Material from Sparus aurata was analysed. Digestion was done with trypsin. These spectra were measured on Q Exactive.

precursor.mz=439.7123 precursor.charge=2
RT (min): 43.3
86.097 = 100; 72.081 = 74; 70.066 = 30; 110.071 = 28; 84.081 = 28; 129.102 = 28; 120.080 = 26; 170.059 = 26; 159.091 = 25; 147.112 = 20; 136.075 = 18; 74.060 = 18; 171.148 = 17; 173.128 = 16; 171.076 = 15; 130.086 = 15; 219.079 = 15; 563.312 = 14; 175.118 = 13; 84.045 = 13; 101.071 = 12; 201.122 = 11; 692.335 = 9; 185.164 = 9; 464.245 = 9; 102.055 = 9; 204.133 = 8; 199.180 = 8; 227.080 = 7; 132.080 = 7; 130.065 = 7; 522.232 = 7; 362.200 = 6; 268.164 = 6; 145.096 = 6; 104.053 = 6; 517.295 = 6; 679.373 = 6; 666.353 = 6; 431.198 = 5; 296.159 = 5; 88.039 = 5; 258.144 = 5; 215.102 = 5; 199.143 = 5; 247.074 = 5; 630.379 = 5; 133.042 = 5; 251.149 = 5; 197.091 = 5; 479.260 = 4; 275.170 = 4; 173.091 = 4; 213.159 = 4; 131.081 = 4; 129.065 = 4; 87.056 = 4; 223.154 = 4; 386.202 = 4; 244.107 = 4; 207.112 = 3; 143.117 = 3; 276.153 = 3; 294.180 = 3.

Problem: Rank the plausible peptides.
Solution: WGIC[Carbamidomethyl]SAGK
Certainty: firm, 99%

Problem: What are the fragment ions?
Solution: 84.081 = immonium K-NH3; 86.097 = immonium L/I; 129.102 = y1-H2O; 130.086 = y1-NH3; 133.042 = immonium C(cam); 147.112 = y1; 159.091 = immonium W; 173.091 = y4-NH3(2+); 204.133 = y2; 244.107 = b2; 258.144 = y3-NH3; 275.170 = y3; 362.200 = y4; 431.198 = parent-NH3(2+); 522.232 = y5; 692.335 = y7

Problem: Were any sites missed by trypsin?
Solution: Count: 0.

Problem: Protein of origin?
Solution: Trans-1,2-dihydrobenzene-1,2-diol dehydrogenase (LOC115580858, A0A671VNL1), residues 43 to 50 (other genes whose proteins hold it: 1).